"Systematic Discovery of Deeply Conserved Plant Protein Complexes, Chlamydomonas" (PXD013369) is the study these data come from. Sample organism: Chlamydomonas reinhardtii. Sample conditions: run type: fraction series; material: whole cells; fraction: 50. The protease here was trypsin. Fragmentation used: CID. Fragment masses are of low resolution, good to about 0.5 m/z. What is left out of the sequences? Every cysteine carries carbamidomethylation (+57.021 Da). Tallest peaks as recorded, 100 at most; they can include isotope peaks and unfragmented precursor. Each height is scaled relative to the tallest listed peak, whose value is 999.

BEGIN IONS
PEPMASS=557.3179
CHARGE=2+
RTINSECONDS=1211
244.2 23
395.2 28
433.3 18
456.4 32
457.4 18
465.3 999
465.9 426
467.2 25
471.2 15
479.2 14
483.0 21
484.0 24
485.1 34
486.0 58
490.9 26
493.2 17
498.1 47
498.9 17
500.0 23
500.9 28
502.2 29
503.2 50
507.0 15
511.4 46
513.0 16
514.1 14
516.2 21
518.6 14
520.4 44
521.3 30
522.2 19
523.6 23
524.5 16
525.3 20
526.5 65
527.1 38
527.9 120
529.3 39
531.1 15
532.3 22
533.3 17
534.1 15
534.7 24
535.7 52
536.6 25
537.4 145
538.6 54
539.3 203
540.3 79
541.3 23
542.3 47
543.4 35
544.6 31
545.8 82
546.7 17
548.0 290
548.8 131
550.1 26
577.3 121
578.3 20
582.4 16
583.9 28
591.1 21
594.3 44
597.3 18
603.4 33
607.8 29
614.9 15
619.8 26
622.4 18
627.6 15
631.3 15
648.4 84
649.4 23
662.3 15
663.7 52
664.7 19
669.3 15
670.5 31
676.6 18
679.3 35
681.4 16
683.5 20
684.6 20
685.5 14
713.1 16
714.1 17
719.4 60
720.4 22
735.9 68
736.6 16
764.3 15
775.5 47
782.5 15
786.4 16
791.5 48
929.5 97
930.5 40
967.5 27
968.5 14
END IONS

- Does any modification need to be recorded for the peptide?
  No.

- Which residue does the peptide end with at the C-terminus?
  It is lysine (K).

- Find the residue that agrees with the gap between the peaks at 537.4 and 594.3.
  gap=56.9; residue=glycine (G); residue mass=57.0

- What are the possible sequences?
  LAPLAAGSTANK (almost certain)

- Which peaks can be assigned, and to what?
  244.2 -> y2-NH3 | 395.2 -> b4 | 465.3 -> y10^2+ | 503.2 -> y5-NH3 | 537.4 -> b6 | 538.6 -> b6 isotope | 577.3 -> y6 | 578.3 -> y6 isotope | 594.3 -> b7 | 648.4 -> y7 | 649.4 -> y7 isotope | 719.4 -> y8 | 720.4 -> y8 isotope | 929.5 -> y10 | 930.5 -> y10 isotope | 967.5 -> b11 | 968.5 -> b11 isotope

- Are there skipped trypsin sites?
  There are none.